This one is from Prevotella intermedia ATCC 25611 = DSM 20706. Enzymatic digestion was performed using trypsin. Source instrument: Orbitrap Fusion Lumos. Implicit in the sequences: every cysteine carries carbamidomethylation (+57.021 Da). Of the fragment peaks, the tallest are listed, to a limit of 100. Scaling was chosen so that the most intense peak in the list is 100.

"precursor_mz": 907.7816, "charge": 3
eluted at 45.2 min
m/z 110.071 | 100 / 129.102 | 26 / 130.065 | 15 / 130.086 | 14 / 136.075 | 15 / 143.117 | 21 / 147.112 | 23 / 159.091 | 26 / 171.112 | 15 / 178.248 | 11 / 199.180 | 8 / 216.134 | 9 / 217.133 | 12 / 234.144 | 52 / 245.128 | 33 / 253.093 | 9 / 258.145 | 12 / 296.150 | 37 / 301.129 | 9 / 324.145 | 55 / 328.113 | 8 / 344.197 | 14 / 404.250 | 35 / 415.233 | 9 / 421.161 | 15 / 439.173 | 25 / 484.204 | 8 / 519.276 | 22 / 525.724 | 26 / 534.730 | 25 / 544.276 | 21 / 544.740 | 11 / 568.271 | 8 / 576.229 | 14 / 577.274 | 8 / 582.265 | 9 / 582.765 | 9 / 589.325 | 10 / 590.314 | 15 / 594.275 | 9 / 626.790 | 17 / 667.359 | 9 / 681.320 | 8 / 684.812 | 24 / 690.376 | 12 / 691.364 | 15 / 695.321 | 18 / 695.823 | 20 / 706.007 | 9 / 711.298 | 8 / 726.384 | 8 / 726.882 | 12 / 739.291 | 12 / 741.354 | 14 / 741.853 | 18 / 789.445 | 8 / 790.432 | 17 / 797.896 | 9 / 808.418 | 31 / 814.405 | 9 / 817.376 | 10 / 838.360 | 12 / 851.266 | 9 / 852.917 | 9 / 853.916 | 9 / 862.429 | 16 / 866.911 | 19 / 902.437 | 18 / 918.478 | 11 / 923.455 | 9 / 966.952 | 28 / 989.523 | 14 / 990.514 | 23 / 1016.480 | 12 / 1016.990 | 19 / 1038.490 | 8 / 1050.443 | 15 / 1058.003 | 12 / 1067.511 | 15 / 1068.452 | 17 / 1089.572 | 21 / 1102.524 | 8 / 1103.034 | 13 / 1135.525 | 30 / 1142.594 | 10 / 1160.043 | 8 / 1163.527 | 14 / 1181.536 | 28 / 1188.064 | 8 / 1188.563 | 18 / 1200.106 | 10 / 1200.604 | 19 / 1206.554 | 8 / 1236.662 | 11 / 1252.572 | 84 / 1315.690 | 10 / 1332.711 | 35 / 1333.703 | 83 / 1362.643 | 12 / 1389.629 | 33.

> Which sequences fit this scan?
HWDHYVETIAHPFVAEVTANGISK
How sure: high

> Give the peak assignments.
{"147.112": "y1", "234.144": "y2", "404.250": "y4", "589.325": "y6", "690.376": "y7", "789.445": "y8", "918.478": "y9", "989.523": "y10", "1332.711": "y13", "324.145": "b2", "439.173": "b3", "576.229": "b4", "739.291": "b5", "838.360": "b6", "484.204": "b7²⁺", "1068.452": "b8", "534.730": "b8²⁺", "1181.536": "b9", "1252.572": "b10", "626.790": "b10²⁺", "1389.629": "b11", "695.321": "b11²⁺", "817.376": "b13²⁺", "866.911": "b14²⁺", "902.437": "b15²⁺", "966.952": "b16²⁺", "1016.480": "b17²⁺", "1102.524": "b19²⁺", "1188.064": "b21²⁺", "129.102": "y1-H2O", "130.086": "y1-NH3", "216.134": "y2-H2O", "1315.690": "y13-NH3", "726.384": "y14-H2O²⁺", "726.882": "y14-NH3²⁺", "421.161": "b3-H2O", "1050.443": "b8-H2O", "525.724": "b8-H2O²⁺", "1163.527": "b9-H2O", "582.265": "b9-H2O²⁺", "1058.003": "b18-H2O²⁺", "296.150": "a2", "711.298": "a5", "143.117": "VA-CO internal", "171.112": "VA internal", "217.133": "PF-CO internal", "245.128": "PF internal", "253.093": "DH internal", "258.145": "GIS internal", "301.129": "HY internal", "344.197": "PFV internal", "415.233": "PFVA internal", "544.276": "PFVAE internal", "110.071": "H immonium", "136.075": "Y immonium", "159.091": "W immonium", "582.765": "b9-H2O²⁺ isotope", "695.823": "b11²⁺ isotope", "1016.990": "b17²⁺ isotope", "1103.034": "b19²⁺ isotope", "1188.563": "b21²⁺ isotope"}

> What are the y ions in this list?
y1, y2, y4, y6, y7, y8, y9, y10 and y13.